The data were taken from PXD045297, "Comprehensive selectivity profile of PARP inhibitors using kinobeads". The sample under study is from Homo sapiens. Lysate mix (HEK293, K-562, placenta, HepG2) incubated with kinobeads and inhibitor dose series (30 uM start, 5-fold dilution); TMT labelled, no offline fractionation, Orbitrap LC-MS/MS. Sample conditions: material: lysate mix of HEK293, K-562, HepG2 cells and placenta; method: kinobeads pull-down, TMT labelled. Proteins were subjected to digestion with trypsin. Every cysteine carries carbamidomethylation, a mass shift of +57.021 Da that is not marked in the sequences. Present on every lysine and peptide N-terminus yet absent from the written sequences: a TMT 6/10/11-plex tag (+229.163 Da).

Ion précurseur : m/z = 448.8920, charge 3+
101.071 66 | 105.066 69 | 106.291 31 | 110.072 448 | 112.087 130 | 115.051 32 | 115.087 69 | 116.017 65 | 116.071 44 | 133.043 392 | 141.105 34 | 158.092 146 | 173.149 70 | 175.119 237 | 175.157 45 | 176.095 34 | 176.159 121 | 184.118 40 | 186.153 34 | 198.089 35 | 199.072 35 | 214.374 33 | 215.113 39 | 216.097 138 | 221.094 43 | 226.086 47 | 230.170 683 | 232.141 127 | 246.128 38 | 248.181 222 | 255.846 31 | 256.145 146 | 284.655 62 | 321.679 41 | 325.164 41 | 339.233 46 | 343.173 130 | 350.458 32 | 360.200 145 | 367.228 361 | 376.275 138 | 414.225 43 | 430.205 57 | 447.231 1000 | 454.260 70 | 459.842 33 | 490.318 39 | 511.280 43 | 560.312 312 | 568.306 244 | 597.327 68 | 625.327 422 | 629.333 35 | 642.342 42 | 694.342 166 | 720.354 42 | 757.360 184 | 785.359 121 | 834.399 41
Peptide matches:
1. HSGGGCISQGR - 0.99
Monoisotopic mass: 1343.6567 Da
Matched intensity: 78%
Backbone bonds with an ion: 10 of 10
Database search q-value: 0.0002
Observed mass: 1343.654 Da
Explained peaks:
101.071	Q immonium
110.072	H immonium
112.087	R-NH3 immonium
115.051	GG internal
133.043	C(cam) immonium
158.092	y1-NH3
175.119	y1
184.118	b1++
198.089	SQ-H2O internal
215.113	y2-NH3
216.097	SQ internal
230.170	cleaved tag
232.141	y2
256.145	b3++
284.655	b4++
339.233	a1
343.173	y3-NH3
360.200	y3
367.228	b1
430.205	y4-NH3
447.231	y4
454.260	b2
511.280	b3
560.312	y5
568.306	b4
597.327	a5
625.327	b5
720.354	y6
757.360	a6
785.359	b6
834.399	y8